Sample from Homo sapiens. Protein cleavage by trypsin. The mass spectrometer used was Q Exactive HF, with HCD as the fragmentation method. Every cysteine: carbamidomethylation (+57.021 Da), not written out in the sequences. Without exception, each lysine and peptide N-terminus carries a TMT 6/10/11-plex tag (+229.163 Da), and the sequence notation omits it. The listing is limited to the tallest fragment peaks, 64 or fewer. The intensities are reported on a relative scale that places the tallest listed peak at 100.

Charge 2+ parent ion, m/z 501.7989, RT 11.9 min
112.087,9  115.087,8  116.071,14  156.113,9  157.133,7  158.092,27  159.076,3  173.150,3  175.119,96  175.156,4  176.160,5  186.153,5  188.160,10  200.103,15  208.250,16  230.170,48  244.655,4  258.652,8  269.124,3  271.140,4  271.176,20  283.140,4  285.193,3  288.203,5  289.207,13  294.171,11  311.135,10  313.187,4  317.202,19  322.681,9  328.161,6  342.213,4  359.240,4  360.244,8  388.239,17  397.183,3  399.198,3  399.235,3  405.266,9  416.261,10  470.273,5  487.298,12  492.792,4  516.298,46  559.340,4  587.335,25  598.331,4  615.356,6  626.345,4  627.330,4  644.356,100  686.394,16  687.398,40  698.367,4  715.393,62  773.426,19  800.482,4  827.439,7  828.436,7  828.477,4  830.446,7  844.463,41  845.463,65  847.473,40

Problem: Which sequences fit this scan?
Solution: SAQAGAIR, confident, 99%

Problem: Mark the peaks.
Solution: 112.087 is Imm-R-NH3; 158.092 is y1-NH3; 175.119 is y1; 200.103 is internal-AQ; 230.170 is whole tag; 271.140 is internal-AQA; 271.176 is y2-NH3; 288.203 is y2; 289.207 is a1; 313.187 is internal-AGAI; 317.202 is b1; 328.161 is internal-AQAG; 342.213 is y3-NH3; 359.240 is y3; 360.244 is a2; 388.239 is b2; 399.235 is y4-NH3; 416.261 is y4; 470.273 is y5-NH3; 487.298 is y5; 492.792 is precursor-H2O++; 516.298 is b3; 559.340 is a4; 587.335 is b4; 598.331 is y6-NH3; 615.356 is y6; 626.345 is b5-H2O; 627.330 is b5-NH3; 644.356 is b5; 686.394 is y7; 687.398 is a6; 698.367 is b6-NH3; 715.393 is b6; 800.482 is a7; 828.477 is b7

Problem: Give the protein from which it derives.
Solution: Small ribosomal subunit protein uS9m (MRPS9, P82933), residues 338 to 345.